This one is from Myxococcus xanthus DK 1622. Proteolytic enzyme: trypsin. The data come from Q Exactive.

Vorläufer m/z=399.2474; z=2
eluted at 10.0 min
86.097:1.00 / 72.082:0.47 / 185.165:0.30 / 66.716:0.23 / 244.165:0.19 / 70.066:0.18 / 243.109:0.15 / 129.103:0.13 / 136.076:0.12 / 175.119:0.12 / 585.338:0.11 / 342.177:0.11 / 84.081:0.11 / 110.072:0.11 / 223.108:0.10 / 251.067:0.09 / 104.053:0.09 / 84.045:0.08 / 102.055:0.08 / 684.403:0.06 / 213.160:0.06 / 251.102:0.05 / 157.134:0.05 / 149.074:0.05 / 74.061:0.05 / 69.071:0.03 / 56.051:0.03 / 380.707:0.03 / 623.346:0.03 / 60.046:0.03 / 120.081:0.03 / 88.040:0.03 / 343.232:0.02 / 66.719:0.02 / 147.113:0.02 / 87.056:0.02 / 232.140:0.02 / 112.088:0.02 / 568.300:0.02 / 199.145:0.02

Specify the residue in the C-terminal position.
Lysine, written K.

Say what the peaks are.
imm(P): 70.066
imm(V): 72.082
imm(Q-NH3): 84.045
imm(K-NH3): 84.081
imm(L/I): 86.097
imm(N): 87.056
y1-H2O: 129.103
y1: 147.113
a2: 185.165
b2: 213.160
internal-NQ: 243.109
y2: 244.165
internal-VNQ: 342.177
y3: 343.232
y5: 585.338
y6: 684.403

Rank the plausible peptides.
1. IVNQVPK, probability 99%